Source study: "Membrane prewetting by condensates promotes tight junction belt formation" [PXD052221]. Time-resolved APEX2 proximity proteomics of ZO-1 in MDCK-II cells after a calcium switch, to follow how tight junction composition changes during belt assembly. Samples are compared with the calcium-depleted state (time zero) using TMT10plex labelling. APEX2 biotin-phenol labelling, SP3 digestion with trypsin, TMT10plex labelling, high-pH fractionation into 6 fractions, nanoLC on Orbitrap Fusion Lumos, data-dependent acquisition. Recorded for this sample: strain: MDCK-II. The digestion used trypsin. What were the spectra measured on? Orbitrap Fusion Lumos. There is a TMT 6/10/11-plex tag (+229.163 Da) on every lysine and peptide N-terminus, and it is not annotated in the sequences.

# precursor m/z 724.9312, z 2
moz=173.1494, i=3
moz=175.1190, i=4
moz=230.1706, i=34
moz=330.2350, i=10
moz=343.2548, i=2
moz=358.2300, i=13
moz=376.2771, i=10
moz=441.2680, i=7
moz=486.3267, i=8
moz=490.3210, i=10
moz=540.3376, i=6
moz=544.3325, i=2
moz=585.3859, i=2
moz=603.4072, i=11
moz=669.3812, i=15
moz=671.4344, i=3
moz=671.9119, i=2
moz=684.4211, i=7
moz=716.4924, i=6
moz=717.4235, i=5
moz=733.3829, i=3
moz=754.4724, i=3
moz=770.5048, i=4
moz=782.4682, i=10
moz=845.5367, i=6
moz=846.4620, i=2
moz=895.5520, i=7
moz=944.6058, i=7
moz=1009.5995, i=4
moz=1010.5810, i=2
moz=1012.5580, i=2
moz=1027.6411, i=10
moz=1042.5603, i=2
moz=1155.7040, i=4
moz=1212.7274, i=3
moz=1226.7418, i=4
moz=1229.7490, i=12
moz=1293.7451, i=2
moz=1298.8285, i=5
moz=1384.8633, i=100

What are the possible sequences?
QM[+15.9949]VEILNK - 0.99

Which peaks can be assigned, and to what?
230.1706 [whole tag] | 669.3812 [b4-CH4SO] | 358.2300 [b1] | 603.4072 [y3] | 490.3210 [y2] | 330.2350 [a1] | 376.2771 [y1] | 1027.6411 [y7-CH4SO] | 782.4682 [b5-CH4SO] | 441.2680 [b2-CH4SO] | 895.5520 [b6-CH4SO] | 944.6058 [y6] | 716.4924 [y4] | 845.5367 [y5] | 540.3376 [b3-CH4SO] | 1009.5995 [b7-CH4SO] | 733.3829 [b4] | 846.4620 [b5]

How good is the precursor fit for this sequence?
From the calculated m/z, 724.9310, an error of +0.3 ppm follows.